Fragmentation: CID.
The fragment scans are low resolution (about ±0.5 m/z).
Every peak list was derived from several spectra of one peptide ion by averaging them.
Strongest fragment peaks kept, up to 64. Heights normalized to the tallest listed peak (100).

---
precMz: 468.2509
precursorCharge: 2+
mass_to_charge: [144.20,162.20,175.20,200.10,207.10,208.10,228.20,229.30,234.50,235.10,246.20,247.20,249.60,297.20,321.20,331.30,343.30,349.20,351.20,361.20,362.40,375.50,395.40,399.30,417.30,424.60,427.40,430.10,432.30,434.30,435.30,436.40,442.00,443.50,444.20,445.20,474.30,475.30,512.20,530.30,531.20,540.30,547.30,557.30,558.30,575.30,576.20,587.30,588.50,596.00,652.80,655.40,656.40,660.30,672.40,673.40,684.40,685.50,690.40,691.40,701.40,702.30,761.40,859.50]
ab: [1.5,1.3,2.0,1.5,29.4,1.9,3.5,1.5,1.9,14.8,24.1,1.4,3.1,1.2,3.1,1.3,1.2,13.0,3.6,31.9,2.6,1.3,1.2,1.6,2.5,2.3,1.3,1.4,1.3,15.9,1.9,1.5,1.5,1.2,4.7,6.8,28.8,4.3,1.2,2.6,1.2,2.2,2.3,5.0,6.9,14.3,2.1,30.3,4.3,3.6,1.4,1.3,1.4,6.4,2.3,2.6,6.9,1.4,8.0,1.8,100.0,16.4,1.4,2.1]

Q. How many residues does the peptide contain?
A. A total of 8 residues.

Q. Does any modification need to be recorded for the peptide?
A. Nope.

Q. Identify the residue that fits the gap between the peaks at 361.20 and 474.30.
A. For a gap of 113.10, the match is leucine or isoleucine (L/I), with residue mass 113.08.

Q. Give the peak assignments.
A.
  246.20 y2
  361.20 y3
  474.30 y4
  587.30 y5
  701.40 y6
  351.20 y6²⁺
  235.10 b2
  349.20 b3
  575.30 b5
  690.40 b6
  228.20 y2-H2O
  684.40 y6-NH3
  444.20 b4-H2O
  445.20 b4-NH3
  557.30 b5-H2O
  558.30 b5-NH3
  672.40 b6-H2O
  673.40 b6-NH3
  207.10 a2
  321.20 a3
  434.30 a4
  547.30 a5
  362.40 y3 13C
  475.30 y4 13C
  576.20 b5 13C
  685.50 y6-NH3 13C
  691.40 b6 13C
  702.30 y6 13C

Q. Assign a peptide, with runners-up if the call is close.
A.
  SFNLLDAR - high

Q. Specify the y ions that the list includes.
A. y2, y3, y4, y5 and y6.